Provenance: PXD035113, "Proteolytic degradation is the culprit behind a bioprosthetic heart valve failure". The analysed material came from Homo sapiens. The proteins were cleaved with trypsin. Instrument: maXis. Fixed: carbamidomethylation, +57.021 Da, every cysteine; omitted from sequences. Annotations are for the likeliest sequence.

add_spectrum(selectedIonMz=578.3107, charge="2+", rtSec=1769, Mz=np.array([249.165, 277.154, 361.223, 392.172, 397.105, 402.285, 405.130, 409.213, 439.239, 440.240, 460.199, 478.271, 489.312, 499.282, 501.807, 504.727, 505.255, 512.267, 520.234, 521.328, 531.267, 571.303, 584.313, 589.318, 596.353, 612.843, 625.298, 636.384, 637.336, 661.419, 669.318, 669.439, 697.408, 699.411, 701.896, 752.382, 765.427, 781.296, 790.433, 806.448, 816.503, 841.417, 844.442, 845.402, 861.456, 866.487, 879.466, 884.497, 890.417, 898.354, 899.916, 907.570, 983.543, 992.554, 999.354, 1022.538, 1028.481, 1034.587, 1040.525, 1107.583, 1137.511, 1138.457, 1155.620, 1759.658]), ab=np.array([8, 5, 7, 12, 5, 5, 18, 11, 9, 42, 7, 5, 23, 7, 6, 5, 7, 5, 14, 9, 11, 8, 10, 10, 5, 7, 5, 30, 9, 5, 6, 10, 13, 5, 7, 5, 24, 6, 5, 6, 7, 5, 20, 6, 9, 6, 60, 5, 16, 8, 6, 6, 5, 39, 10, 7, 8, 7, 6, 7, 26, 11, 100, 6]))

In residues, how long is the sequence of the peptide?
9 residues in total.

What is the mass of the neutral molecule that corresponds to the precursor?
The calculation (m/z − 1.00728) × 2 returns 1154.607 Da.

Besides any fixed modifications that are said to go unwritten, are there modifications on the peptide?
None to report.

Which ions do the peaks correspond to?
402.285 (y3 +VRK) | 489.312 (y4 +S) | 636.384 (y5 +F) | 765.427 (y6 +E) | 879.466 (y7 +N) | 440.240 (y7++) | 992.554 (y8 +I) | 277.154 (b2 +YI) | 520.234 (b4 +NE) | 505.255 (b8++) | 861.456 (y7-H2O) | 1155.620 (p)

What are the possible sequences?
YINEFSVRK
Conf.: 99%